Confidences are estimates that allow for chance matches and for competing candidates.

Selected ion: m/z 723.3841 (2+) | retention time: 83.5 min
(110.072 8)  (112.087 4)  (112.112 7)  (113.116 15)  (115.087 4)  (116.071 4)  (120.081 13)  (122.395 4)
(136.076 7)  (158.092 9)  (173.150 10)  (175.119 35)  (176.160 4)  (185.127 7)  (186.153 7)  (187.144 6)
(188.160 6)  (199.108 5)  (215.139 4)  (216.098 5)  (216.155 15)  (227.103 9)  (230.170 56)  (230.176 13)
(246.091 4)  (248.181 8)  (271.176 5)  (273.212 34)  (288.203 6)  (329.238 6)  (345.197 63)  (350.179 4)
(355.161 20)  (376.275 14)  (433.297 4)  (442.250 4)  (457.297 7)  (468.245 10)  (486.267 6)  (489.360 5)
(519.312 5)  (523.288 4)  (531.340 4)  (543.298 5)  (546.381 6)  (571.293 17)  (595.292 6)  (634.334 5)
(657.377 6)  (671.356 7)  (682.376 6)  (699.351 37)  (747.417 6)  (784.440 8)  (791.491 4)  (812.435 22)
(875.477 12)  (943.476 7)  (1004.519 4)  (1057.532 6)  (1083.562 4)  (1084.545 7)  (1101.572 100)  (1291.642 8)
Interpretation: (tmt)-DPEQLMNTLR (99%)
Calculated monoisotopic mass: 1444.7547 Da; Error: -0.7 ppm; Bond coverage: 8 of 9; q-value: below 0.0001; Protein: DNA-directed RNA polymerase II subunit RPB2 (POLR2B, P30876); Protein positions: 579-588; Protein's organism: Homo sapiens
Peaks accounted for:
| m/z | ion |
|---|---|
| 112.087 | imm(R-NH3) |
| 158.092 | y1-NH3 |
| 175.119 | y1 |
| 187.144 | int(TL-CO) |
| 199.108 | int(PE-CO) |
| 215.139 | int(TL) |
| 216.098 | int(NT) |
| 227.103 | int(PE) |
| 230.170 | cleaved tag |
| 246.091 | int(MN) |
| 271.176 | y2-NH3 |
| 288.203 | y2 |
| 345.197 | b1 |
| 355.161 | int(PEQ) |
| 442.250 | b2 |
| 468.245 | int(PEQL) |
| 486.267 | y4-NH3 |
| 543.298 | a3 |
| 571.293 | b3 |
| 634.334 | y5 |
| 671.356 | a4 |
| 699.351 | b4 |
| 747.417 | y6 |
| 784.440 | a5 |
| 812.435 | b5 |
| 875.477 | y7 |
| 943.476 | b6 |
| 1004.519 | y8 |
| 1083.562 | y9-H2O |
| 1084.545 | y9-NH3 |
| 1101.572 | y9 |

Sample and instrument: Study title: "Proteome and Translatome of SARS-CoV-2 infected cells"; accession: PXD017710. The sample comes from Homo sapiens. Conditions of this sample: run type: fraction series; material: cells; fraction: 4. Cleavage enzyme: trypsin. These are HCD spectra acquired on Q Exactive HF.